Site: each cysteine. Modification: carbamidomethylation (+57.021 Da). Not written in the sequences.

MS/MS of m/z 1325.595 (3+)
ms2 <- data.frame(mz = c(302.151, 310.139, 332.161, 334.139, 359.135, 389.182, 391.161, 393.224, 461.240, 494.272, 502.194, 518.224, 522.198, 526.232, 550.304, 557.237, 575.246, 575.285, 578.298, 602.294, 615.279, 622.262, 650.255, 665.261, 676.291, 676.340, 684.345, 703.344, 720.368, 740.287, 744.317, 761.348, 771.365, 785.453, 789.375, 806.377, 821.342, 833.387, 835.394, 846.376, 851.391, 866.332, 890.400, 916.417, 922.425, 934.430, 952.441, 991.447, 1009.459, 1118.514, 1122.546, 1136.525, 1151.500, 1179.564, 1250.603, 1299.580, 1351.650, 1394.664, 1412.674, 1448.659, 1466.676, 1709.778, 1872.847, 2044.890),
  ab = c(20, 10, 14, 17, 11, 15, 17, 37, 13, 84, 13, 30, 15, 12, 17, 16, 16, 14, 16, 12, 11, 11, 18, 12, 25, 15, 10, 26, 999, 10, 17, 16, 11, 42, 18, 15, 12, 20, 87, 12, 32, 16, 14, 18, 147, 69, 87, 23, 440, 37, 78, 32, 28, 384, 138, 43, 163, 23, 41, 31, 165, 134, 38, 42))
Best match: YLGPFSGETPSYLNGEFAGDYGWDTAGLSSDPETFAR
Confidence: confident
PTMs: none
Cleavages seen: 20 of 36
Measured neutral mass: 3973.763 Da
Stretches of unproven order: Y1-F5, S6-E8, P10-S11, N14-A18, G19-D20, G22-W23, P32-E33, F35-R37
Ion assignments:
* 720.368 = y6
* 1009.459 = y9
* 1179.564 = y11
* 1466.676 = y14
* 1351.650 = y13
* 922.425 = y8
* 1250.603 = y12
* 1709.778 = y16
* 952.441 = b9
* 835.394 = y7
* 494.272 = y4
* 1122.546 = y10
* 934.430 = b9-18
* 1299.580 = b12
* 2044.890 = y19
* 1412.674 = b13
* 1872.847 = y17
* 393.224 = y3
* 1118.514 = b11-18
* 851.391 = b8
* 1136.525 = b11
* 1448.659 = y14-18
* 518.224 = int PFSGE
* 703.344 = y6-17
* 991.447 = y9-18
* 1394.664 = b13-18
* 302.151 = int GPF
* 833.387 = b8-18
* 550.304 = a5
* 334.139 = int GEF
* 391.161 = int FAGD
* 578.298 = b5
* 389.182 = int GPFS
* 522.198 = int DYGW
* 575.285 = int PSYLN
* 332.161 = int PFS
* 461.240 = int PSYL
* 359.135 = int GWD

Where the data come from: Sample details: organism: Physcomitrella patens. Proteolysis: trypsin. Recorded on Q Exactive.